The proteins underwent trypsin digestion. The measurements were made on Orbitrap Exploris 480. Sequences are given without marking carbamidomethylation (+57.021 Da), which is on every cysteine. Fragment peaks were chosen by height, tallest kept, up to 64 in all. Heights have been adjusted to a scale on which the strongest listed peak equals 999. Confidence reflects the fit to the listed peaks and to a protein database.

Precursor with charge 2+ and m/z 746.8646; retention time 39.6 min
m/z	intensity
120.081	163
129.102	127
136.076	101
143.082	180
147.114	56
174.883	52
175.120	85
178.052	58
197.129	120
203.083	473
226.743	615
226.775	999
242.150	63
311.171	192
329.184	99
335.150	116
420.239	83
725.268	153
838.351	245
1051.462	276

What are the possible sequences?
[Carbamyl]-VVSLNVLCTECR
Est. probability: 0.90

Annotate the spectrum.
mz,ion
143.082,b1
175.120,y1
242.150,b2
311.171,b3-H2O
329.184,b3
335.150,y2
725.268,y5
838.351,y6
1051.462,y8

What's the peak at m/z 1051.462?
At m/z 1051.462 the ion is y8, which denotes the last 8 residues (NVLCTECR), charge 1+.

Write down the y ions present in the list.
y1, y2, y5, y6 and y8.

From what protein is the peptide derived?
Snake venom 5'-nucleotidase (A0A1L8D667, Bothrops atrox), residues 457 to 468.